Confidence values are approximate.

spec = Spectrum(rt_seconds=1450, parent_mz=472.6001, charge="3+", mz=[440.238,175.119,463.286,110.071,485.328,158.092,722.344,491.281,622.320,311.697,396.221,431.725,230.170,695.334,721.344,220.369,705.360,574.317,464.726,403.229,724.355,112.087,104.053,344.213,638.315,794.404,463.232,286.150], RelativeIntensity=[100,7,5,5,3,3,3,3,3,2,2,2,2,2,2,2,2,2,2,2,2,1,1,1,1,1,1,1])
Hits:
#1 [TMT6plex]-ALAHVEEVYR: 0.90
Modified residues: a TMT 6/10/11-plex tag on the N-terminus
Formula: C61[13C]4H103N16[15N]O18
Monoisotopic mass: 1414.7772 Da
Explained intensity: 17%
Cleavages seen: 4 of 9
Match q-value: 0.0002
Precursor neutral mass: 1414.778 Da
Residues whose order the peaks leave open: A1-A3, E6-Y9
Marked peaks:
mz,ion
110.071,imm(H)
112.087,imm(R-NH3)
158.092,y1-NH3+
175.119,y1+
230.170,whole tag
311.697,b4++
485.328,b3+
695.334,y5+
794.404,y6+

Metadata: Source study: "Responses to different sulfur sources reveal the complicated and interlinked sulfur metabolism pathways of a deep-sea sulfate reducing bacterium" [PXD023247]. This one is from Oceanidesulfovibrio marinus. Conditions of this sample: run type: fraction series; strain: CS1; material: cells. Protease used: trypsin. Fragmentation was carried out by HCD, with Q Exactive Plus as the instrument.